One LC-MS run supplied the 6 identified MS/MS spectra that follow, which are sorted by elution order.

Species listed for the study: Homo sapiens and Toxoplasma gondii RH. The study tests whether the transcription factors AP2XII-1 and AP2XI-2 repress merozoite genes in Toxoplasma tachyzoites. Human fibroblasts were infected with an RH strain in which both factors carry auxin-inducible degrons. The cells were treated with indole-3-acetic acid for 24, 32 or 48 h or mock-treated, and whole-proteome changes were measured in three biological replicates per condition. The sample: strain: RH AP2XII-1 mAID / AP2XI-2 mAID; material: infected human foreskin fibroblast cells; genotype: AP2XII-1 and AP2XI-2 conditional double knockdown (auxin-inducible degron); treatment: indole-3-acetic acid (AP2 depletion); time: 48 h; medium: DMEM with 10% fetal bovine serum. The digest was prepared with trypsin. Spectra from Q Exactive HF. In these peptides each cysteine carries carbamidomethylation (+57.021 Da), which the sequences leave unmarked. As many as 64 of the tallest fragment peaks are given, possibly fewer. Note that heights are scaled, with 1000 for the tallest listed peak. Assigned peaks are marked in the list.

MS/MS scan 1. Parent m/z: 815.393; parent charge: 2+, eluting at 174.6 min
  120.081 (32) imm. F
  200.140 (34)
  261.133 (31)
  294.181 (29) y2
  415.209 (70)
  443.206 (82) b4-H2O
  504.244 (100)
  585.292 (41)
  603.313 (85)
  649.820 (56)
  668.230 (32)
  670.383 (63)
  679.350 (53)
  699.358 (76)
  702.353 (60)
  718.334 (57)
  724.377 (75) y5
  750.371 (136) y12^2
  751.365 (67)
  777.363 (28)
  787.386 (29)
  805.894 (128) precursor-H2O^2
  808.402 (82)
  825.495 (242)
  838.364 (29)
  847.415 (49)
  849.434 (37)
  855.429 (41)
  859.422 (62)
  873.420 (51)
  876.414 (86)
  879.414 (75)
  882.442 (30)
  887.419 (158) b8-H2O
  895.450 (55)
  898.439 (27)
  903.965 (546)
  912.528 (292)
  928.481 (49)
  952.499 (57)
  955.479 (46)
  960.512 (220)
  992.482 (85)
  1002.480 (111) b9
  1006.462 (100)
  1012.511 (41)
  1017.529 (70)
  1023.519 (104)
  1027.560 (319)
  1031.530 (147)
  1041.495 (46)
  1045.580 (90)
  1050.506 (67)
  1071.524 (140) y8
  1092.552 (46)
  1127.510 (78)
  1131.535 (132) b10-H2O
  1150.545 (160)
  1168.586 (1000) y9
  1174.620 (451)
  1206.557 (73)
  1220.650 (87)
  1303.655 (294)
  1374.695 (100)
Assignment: EPPHPPSYPFWFK picked at isotope +1 - probable, 90%
Formula: C83H105N17O18; Matched intensity: 28%; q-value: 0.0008; Protein match: Cytochrome C1, putative (BN1205_005450, A0A125YTU4); Position in protein: 158-170; Precursor neutral mass: 1628.771 Da (M+1 peak)

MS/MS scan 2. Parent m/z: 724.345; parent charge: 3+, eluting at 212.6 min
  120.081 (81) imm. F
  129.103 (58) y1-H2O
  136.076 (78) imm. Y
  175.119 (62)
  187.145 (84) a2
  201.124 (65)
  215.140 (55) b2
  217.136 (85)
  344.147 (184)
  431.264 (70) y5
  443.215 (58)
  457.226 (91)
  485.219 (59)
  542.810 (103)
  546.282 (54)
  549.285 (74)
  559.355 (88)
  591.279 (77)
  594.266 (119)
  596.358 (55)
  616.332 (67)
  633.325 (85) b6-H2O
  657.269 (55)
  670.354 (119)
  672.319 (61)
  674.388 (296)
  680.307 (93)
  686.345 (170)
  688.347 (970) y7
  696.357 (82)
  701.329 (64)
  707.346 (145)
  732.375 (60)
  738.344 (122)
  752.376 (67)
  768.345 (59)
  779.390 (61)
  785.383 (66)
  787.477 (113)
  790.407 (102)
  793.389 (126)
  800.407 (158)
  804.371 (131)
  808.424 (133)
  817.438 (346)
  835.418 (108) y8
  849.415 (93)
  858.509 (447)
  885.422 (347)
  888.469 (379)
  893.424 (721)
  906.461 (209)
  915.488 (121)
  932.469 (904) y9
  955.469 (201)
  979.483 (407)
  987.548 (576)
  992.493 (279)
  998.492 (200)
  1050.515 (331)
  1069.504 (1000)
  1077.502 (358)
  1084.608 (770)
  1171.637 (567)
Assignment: TLSVSYPWGSCPFPCGGLGK picked at isotope +1 - probable, 90%
Formula: C98H144N24O28S2; Matched intensity: 19%; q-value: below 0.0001; Protein match: Tsp1 domain TSP12 (Precursor),related protein (BN1205_109500, V5BDH0); Position in protein: 754-773; Precursor neutral mass: 2170.013 Da (M+1 peak)

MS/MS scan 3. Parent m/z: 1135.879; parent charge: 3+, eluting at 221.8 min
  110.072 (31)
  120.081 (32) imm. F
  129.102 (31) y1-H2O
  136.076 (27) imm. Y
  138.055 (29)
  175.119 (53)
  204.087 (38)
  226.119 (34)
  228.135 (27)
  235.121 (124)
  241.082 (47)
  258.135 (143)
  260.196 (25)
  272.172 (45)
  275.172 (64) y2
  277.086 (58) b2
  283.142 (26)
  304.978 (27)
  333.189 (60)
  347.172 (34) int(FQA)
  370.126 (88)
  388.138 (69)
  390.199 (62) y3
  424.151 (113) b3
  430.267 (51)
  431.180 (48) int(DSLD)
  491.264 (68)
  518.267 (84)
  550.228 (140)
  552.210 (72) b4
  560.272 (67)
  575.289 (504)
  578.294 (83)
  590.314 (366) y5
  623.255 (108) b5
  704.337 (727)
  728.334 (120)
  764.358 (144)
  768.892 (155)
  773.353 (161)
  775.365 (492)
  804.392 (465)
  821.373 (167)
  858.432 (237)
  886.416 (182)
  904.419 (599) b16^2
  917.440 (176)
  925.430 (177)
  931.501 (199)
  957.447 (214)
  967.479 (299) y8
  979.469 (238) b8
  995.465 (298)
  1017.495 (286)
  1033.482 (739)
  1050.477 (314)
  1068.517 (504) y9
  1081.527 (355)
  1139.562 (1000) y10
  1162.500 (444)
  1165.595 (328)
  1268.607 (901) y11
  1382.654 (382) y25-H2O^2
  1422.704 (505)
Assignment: M(+15.99)EFQAIDKDNDGKVSLSELEATYVDSLDQK picked at isotope +1 - probable, 90%
Formula: C145H230N36O56S; Matched intensity: 36%; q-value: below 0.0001; Protein match: Calcium-binding protein TgpCaBP (TGRH88_074190, A0A7J6K452); Position in protein: 120-149; Precursor neutral mass: 3404.615 Da (M+1 peak)

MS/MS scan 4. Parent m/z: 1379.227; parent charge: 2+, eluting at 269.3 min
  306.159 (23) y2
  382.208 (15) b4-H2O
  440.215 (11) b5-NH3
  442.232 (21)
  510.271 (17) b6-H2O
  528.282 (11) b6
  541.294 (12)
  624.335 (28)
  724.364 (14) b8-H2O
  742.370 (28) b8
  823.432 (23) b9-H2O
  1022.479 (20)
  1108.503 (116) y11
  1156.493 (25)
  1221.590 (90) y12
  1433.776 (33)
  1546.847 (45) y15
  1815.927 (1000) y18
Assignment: AQTVGAVDVVPGDIVLLSTGNSVAADMR picked at isotope +2 - probable, 90%
Formula: C117H199N33O41S; Matched intensity: 91%; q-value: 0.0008; Protein match: P-type sodium-transporting ATPase4 (ATP4, B9QMJ0); Position in protein: 302-329; Precursor neutral mass: 2756.439 Da (M+2 peak)

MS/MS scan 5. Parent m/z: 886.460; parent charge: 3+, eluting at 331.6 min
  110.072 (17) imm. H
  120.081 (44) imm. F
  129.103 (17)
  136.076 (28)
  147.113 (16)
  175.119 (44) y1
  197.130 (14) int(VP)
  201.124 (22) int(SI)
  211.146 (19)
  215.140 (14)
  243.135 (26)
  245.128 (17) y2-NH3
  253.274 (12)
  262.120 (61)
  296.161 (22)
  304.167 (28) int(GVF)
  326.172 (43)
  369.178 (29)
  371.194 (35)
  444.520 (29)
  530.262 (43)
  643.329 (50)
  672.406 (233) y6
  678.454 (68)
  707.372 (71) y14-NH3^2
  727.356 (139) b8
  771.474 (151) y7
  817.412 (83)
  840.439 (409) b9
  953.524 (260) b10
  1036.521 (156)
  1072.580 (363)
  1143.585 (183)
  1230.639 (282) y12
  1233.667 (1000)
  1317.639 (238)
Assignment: HGAGVFSALIADSISSADADVPSLLSR picked at isotope +1 - probable, 90%
Formula: C115H186N32O40; Matched intensity: 41%; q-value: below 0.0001; Protein match: MORN repeat-containing protein (BN1205_010980, V5B1M5); Position in protein: 1601-1627; Precursor neutral mass: 2656.358 Da (M+1 peak)

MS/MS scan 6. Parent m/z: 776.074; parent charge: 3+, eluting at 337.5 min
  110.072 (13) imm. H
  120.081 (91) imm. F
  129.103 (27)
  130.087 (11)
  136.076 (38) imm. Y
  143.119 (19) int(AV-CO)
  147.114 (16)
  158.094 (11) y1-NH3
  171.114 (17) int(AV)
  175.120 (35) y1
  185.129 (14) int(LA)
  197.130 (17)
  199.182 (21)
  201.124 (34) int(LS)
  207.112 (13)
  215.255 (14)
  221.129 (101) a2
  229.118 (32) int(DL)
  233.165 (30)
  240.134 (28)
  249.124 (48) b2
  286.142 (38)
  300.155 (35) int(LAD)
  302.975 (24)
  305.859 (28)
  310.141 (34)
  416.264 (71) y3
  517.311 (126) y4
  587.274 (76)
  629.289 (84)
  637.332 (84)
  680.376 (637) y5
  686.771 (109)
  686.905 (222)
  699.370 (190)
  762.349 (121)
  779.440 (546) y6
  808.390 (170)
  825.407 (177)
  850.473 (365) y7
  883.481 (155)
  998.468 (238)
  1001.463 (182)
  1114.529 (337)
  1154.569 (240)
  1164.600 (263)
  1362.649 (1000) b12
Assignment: TFLCGFHLSLADLAVYTQLR picked at isotope +1 - probable, 90%
Formula: C107H165N27O29S; Matched intensity: 52%; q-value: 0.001; Precursor neutral mass: 2325.200 Da (M+1 peak)